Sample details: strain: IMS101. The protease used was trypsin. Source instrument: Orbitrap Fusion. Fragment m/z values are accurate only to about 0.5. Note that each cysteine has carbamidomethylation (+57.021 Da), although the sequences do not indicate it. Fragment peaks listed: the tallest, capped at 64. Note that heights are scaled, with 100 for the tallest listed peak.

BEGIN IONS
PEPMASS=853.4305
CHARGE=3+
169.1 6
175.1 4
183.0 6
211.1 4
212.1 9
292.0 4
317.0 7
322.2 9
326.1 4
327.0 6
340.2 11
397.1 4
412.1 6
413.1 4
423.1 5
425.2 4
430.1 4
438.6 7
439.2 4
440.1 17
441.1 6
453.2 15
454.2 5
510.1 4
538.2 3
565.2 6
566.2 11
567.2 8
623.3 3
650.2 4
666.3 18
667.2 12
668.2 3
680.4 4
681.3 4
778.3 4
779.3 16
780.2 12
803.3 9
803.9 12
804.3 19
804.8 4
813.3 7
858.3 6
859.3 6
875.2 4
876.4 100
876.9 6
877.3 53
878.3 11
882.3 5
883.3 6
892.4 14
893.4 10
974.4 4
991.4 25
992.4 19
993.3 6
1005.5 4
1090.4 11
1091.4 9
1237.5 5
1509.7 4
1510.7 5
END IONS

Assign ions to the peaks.
ion	m/z
y1	175.1
y2	322.2
y4	565.2
y5	666.3
y7	876.4
y7^2+	438.6
y8	991.4
y9	1090.4
y10	1237.5
b2	212.1
b3	327.0
b4	440.1
b6	650.2
b8	892.4
b9	1005.5
y7-H2O	858.3
y7-NH3	859.3
y8-NH3	974.4
b4-NH3	423.1
b11-H2O^2+	566.2
a4	412.1
y6 or b7	779.3
b4 M+1	441.1
b8 M+1	893.4
y8 M+1	992.4
y9 M+1	1091.4

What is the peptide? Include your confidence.
NPDIPLELLGSGDFVDPITNEFR
How sure: very strong

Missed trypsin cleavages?
No missed sites.